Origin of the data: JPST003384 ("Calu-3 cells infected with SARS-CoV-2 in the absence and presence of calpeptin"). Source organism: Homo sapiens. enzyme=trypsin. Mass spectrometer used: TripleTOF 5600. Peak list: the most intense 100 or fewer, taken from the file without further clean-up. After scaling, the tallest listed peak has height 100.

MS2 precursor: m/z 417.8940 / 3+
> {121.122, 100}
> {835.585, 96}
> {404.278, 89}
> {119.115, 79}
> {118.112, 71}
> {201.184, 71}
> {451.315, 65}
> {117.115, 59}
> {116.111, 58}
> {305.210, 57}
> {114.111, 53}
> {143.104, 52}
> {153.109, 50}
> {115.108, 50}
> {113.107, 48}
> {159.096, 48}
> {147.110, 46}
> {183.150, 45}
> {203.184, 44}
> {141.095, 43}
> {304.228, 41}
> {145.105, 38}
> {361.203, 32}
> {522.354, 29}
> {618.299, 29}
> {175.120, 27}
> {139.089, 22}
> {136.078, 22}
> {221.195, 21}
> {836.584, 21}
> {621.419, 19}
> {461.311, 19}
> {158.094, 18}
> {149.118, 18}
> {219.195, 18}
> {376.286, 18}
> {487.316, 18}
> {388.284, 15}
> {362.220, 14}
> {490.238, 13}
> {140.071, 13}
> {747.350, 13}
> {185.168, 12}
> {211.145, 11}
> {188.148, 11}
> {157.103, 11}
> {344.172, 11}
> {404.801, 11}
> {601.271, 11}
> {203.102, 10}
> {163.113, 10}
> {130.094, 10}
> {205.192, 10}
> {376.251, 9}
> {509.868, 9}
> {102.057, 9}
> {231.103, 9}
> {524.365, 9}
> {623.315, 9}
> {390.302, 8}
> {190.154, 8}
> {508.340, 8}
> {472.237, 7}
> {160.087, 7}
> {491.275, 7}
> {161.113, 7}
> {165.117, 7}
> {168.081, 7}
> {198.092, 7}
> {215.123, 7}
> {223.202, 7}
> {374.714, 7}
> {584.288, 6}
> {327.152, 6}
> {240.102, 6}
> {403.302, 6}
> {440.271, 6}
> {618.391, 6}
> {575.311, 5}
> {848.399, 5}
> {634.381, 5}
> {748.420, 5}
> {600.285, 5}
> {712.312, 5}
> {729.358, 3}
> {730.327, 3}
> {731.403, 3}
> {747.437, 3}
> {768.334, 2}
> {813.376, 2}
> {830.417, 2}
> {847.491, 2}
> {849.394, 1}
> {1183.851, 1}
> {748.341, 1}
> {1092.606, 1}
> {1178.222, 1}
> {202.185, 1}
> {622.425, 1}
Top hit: [iTRAQ8plex]-VTEQEWR, confident, 99%
Molecular formula: C48[13C]7H86N15[15N]O17
Calculated monoisotopic mass: 1250.6562 Da
Precursor mass error: +3.2 ppm
Intensity explained: 40%
Bond coverage: 6 of 6
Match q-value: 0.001
Measured neutral mass: 1250.660 Da
Fragment assignments: 102.06 is immonium E, 113.11 is reporter, 114.11 is reporter, 115.11 is reporter, 116.11 is reporter, 117.12 is reporter, 118.11 is reporter, 119.12 is reporter, 121.12 is reporter, 158.09 is y(1)-NH3, 175.12 is y(1), 344.17 is y(2)-NH3, 361.20 is y(2), 376.29 is a(1), 404.28 is b(1), 472.24 is y(3)-H2O, 487.32 is b(2)-H2O, 490.24 is y(3), 600.29 is y(4)-H2O, 601.27 is y(4)-NH3, 618.30 is y(4), 634.38 is b(3), 730.33 is y(5)-NH3, 747.35 is y(5), 848.40 is y(6), 849.39 is y(6) isotope